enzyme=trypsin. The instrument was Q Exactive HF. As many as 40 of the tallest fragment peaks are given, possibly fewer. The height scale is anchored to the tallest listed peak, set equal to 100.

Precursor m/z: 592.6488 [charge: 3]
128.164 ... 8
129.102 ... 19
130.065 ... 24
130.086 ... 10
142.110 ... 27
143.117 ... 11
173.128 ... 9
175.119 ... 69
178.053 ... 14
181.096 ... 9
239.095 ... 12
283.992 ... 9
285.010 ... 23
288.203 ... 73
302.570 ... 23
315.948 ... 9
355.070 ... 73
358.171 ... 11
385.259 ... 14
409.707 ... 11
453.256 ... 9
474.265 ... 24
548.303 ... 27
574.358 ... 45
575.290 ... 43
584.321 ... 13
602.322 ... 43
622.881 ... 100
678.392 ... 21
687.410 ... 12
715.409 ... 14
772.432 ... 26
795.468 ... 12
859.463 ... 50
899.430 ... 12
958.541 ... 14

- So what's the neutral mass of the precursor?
  Computed: 1774.925 Da. Method: (m/z − 1.00728) × 3.

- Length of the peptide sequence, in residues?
  The peptide is 16 residues long.

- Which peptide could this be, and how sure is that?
  DNKIM(ox)ISVSGIQADLR (0.99)

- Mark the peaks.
  y1 (175.12) | y2 (288.20) | b3 (358.17) | b7^2+ (409.71) | y4 (474.27) | y5-H2O (584.32) | y5 (602.32) | y6 (715.41) | y7 (772.43) | y8 (859.46)

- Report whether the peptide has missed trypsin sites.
  The number of missed sites is 1: after K3.